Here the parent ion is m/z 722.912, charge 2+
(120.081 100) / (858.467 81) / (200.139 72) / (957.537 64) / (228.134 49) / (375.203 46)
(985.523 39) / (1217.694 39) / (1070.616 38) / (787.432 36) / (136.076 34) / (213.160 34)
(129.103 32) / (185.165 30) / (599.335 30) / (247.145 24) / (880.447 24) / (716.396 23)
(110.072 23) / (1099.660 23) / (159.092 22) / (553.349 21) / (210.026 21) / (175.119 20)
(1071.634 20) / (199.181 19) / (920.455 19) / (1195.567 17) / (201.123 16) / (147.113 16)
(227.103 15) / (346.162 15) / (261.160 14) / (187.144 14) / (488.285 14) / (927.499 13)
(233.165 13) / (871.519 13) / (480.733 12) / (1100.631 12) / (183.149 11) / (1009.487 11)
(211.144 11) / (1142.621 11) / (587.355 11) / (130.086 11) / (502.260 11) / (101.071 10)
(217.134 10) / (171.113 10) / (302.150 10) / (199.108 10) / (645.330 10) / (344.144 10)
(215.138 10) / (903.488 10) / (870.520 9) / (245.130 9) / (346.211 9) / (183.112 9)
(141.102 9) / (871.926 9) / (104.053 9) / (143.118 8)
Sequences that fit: {"NIFLVAATLRPET": 0.99}
Modified residues: none | Calculated mass: 1443.8086 Da | Source protein: Leucine--tRNA ligase, cytoplasmic (LARS1, Q9P2J5) | Precursor neutral mass: 1443.809 Da | Stretches of unproven order: N1-I2, T8-L9, P11-T13
Peaks accounted for:
(120.081 100) = Imm-F / (858.467 81) = y8 / (200.139 72) = a2 / (957.537 64) = y9 / (228.134 49) = b2 / (375.203 46) = b3
(985.523 39) = ? / (1217.694 39) = y11 / (1070.616 38) = y10 / (787.432 36) = y7 / (136.076 34) = ? / (213.160 34) = int LV
(129.103 32) = ? / (185.165 30) = int LV-CO / (599.335 30) = ? / (247.145 24) = ? / (880.447 24) = ? / (716.396 23) = y6
(110.072 23) = ? / (1099.660 23) = b10 / (159.092 22) = ? / (553.349 21) = ? / (210.026 21) = ? / (175.119 20) = ?
(1071.634 20) = ? / (199.181 19) = ? / (920.455 19) = ? / (1195.567 17) = ? / (201.123 16) = ? / (147.113 16) = ?
(227.103 15) = int PE / (346.162 15) = y3 / (261.160 14) = int IF / (187.144 14) = int TL-CO / (488.285 14) = b4 / (927.499 13) = ?
(233.165 13) = int IF-CO / (871.519 13) = ? / (480.733 12) = ? / (1100.631 12) = ? / (183.149 11) = ? / (1009.487 11) = ?
(211.144 11) = ? / (1142.621 11) = ? / (587.355 11) = b5 / (130.086 11) = ? / (502.260 11) = y4 / (101.071 10) = ?
(217.134 10) = ? / (171.113 10) = int VA / (302.150 10) = ? / (199.108 10) = int PE-CO / (645.330 10) = ? / (344.144 10) = ?
(215.138 10) = int TL / (903.488 10) = ? / (870.520 9) = ? / (245.130 9) = ? / (346.211 9) = ? / (183.112 9) = ?
(141.102 9) = ? / (871.926 9) = ? / (104.053 9) = ? / (143.118 8) = int VA-CO

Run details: Species of origin: Homo sapiens. Recorded for this sample: material: lung tissue; clinical group: lung adenocarcinoma tumor; method: nanoLC-MS/MS, Q Exactive Plus, data-dependent, label-free. For these spectra the fragmentation method was HCD.